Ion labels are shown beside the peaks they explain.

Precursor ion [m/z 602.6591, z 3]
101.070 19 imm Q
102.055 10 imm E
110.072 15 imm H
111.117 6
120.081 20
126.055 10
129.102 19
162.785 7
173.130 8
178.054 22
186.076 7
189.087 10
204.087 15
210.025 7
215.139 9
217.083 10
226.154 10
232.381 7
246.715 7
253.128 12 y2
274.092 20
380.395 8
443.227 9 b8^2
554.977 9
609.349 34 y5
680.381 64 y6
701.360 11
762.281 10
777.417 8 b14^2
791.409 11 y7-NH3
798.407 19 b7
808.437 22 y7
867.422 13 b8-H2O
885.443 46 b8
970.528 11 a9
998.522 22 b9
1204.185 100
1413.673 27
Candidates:
  VLRENADSLQASLRPH: 0.90
Theoretical neutral mass: 1804.9544 Da | Cleavages seen: 6 of 15 | From protein: Apolipoprotein A-IV (APOA4, P06727) | Location: 167-182 | Taxon: Homo sapiens

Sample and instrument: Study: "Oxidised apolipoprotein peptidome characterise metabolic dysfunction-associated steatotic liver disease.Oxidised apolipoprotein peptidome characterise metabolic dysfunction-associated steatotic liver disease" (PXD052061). In terms of species, the sample is from Homo sapiens. Sample conditions: material: serum. Proteolytic digestion was not part of the sample preparation. Instrument: Q Exactive.